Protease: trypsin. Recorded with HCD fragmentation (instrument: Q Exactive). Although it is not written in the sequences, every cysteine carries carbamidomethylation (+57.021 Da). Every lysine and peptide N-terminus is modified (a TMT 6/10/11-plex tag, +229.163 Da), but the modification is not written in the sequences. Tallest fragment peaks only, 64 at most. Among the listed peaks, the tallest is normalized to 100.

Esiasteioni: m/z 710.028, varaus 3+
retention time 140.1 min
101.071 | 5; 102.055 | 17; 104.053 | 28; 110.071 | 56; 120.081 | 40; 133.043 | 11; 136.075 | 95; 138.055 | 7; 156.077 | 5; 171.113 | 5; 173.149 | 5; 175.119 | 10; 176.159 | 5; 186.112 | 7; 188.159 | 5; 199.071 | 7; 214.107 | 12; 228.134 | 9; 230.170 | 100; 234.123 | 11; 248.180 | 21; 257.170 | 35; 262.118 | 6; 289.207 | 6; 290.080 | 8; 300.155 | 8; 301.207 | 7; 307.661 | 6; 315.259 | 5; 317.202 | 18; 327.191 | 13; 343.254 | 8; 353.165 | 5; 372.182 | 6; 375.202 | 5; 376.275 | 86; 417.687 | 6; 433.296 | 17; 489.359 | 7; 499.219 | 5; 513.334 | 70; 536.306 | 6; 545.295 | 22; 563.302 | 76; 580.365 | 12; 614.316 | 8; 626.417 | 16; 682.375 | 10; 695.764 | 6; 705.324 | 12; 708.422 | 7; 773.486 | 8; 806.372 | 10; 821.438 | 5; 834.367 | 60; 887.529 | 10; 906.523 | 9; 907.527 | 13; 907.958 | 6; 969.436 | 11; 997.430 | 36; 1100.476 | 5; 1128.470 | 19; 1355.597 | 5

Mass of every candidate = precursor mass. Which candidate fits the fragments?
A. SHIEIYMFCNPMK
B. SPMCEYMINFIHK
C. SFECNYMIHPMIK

Answer B: SPMCEYMINFIHK. Tally of matched b and y ions: 2 for A, 13 for B and 3 for C.

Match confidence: confident
Explained peaks: 102.06 is imm. E, 104.05 is imm. M, 110.07 is imm. H, 120.08 is imm. F, 133.04 is imm. C(cam), 136.08 is imm. Y, 228.13 is IN internal, 230.17 is whole tag, 234.12 is NF-CO internal, 257.17 is y2²⁺, 262.12 is NF internal, 289.21 is a1, 290.08 is CE internal, 317.20 is b1, 375.20 is INF internal, 376.28 is y1, 513.33 is y2, 545.30 is b3, 626.42 is y3, 705.32 is b4, 773.49 is y4, 806.37 is a5, 834.37 is b5, 887.53 is y5, 969.44 is a6, 997.43 is b6, 1100.48 is a7, 1128.47 is b7, 1355.60 is b9